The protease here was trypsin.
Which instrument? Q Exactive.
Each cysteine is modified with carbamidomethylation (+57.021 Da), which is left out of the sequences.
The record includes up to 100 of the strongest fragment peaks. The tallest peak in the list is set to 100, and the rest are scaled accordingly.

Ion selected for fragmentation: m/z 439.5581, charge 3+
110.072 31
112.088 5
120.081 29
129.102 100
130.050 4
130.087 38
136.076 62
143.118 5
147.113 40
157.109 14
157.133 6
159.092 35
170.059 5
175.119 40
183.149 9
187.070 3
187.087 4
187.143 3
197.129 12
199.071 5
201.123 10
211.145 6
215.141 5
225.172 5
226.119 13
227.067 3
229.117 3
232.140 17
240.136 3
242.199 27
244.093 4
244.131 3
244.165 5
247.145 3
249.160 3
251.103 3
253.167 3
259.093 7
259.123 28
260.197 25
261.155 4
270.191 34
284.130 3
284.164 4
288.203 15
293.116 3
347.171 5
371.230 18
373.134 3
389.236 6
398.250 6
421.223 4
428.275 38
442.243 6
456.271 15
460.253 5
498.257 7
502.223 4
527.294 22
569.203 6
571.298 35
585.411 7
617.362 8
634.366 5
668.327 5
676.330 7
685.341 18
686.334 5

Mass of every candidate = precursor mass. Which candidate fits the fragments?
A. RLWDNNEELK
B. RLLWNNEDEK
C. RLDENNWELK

Answer A: RLWDNNEELK. The number of matched b and y ions is 7 for A, 2 for B and 4 for C.

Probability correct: 99%
Fragment ions: imm(R-NH3) 112.09; y1-H2O 129.10; y1-NH3 130.09; y1 147.11; imm(W) 159.09; a2 242.20; b2-NH3 253.17; y2 260.20; b2 270.19; y3-H2O 371.23; int. NEE 373.13; y3 389.24; a3 428.28; b3 456.27; b4 571.30; b5 685.34